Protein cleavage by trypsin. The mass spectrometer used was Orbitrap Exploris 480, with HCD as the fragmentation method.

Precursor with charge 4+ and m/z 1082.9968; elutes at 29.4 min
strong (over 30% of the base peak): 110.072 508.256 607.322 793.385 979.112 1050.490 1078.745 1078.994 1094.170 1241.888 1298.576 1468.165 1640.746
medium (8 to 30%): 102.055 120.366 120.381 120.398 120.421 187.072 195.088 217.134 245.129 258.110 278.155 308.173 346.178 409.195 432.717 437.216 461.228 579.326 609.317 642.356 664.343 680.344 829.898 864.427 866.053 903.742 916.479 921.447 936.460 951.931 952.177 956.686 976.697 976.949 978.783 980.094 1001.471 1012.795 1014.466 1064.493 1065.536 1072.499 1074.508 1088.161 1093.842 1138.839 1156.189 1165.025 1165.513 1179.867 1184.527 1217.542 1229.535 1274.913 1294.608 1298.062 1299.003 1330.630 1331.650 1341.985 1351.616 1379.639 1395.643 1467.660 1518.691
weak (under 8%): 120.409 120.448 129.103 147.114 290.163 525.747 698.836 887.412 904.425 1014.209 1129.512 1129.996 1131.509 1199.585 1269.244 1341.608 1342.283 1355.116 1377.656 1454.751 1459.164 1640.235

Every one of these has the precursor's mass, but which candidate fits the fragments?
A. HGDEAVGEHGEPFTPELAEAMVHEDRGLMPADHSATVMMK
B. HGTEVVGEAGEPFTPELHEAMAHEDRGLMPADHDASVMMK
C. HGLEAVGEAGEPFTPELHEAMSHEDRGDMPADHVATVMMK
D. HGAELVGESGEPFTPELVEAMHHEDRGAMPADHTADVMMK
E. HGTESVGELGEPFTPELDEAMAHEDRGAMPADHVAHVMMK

C

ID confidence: 98%
Labelled peaks:
  147.114 y1
  278.155 y2
  409.195 y3
  609.317 y5
  680.344 y6
  916.479 y8
  1199.585 y11
  1330.630 y12
  829.898 y15(2+)
  887.412 y16(2+)
  951.931 y17(2+)
  1129.512 y20(2+)
  1165.025 y21(2+)
  1229.535 y22(2+)
  1298.062 y23(2+)
  1467.660 y26(2+)
  978.783 y26(3+)
  1640.235 y29(2+)
  1093.842 y29(3+)
  195.088 b2
  308.173 b3
  437.216 b4
  508.256 b5
  607.322 b6
  664.343 b7
  793.385 b8
  864.427 b9
  432.717 b9(2+)
  921.447 b10
  461.228 b10(2+)
  1050.490 b11
  525.747 b11(2+)
  1294.608 b13
  1395.643 b14
  936.460 b18(2+)
  129.103 y1-H2O
  1014.466 y9-NH3
  1459.164 y26-NH3(2+)
  290.163 b3-H2O
  1377.656 b14-H2O
  579.326 a6
  1078.745 precursor-NH3(4+)
  187.072 GE internal
  217.134 PF-CO internal
  245.129 PF internal
  258.110 GEA internal
  346.178 PFT internal
  102.055 imm E
  110.072 imm H
  979.112 y26(3+) 13C
  1078.994 precursor-NH3(4+) 13C
  1094.170 y29(3+) 13C
  1468.165 y26(2+) 13C